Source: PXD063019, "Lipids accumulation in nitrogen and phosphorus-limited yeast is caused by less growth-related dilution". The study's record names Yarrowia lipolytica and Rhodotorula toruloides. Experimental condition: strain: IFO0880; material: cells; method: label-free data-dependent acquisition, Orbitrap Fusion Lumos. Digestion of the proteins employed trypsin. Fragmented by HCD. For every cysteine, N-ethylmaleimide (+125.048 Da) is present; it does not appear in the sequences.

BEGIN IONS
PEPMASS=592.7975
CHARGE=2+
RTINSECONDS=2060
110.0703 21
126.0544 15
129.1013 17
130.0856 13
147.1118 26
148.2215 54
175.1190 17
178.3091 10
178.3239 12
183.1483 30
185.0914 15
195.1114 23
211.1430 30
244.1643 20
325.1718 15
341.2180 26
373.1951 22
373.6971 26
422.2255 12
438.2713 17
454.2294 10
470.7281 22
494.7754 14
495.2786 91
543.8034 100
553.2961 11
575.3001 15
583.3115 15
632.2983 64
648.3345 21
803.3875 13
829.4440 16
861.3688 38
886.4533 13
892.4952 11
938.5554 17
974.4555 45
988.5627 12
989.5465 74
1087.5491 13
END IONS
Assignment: PLINDPSASDR, probability 0.99
Modified residues: none
Chemical formula: C49H81N15O19
Monoisotopic mass: 1183.5833 Da
Explained intensity: 28%
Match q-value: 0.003
Precursor neutral mass: 1183.580 Da
Cleavage: one end was not made by the enzyme
Assignments:
175.1190	y(1)
183.1483	a(2)
211.1430	b(2)
341.2180	internal LIN
438.2713	b(4)
553.2961	b(5)
632.2983	y(6)
861.3688	y(8)
974.4555	y(9)
1087.5491	y(10)